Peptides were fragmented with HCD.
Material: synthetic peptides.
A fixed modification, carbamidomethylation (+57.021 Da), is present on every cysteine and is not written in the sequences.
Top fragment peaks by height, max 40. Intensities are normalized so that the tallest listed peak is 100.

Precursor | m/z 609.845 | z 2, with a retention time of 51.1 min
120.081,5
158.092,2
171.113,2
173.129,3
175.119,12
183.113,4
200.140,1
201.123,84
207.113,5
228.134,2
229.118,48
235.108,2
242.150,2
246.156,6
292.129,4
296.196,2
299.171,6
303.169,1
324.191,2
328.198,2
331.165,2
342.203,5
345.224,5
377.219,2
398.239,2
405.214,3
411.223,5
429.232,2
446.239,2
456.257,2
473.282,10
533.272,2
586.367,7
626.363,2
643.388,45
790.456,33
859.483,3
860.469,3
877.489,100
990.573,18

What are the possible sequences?
DLISFGLQVAR, 99%

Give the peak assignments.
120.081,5 Imm-F
158.092,2 y1-NH3+
171.113,2 internal-GL
173.129,3 ?
175.119,12 y1+
183.113,4 ?
200.140,1 internal-QV-CO
201.123,84 a2+
207.113,5 internal-SF-CO
228.134,2 internal-QV
229.118,48 b2+
235.108,2 internal-SF
242.150,2 internal-LQ
246.156,6 y2+
292.129,4 internal-SFG
296.196,2 ?
299.171,6 internal-GLQ
303.169,1 ?
324.191,2 b3-H2O+
328.198,2 y3-NH3+
331.165,2 ?
342.203,5 b3+
345.224,5 y3+
377.219,2 ?
398.239,2 internal-GLQV
405.214,3 internal-ISFG
411.223,5 b4-H2O+
429.232,2 b4+
446.239,2 internal-FGLQ
456.257,2 y4-NH3+
473.282,10 y4+
533.272,2 ?
586.367,7 y5+
626.363,2 y6-NH3+
643.388,45 y6+
790.456,33 y7+
859.483,3 y8-H2O+
860.469,3 y8-NH3+
877.489,100 y8+
990.573,18 y9+

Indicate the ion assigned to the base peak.
For m/z 877.489, the assignment is y8+: the last 8 residues (SFGLQVAR), charge 1+.

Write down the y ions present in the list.
y1, y2, y3, y4, y5, y6, y7, y8 and y9.

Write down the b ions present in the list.
b2, b3 and b4.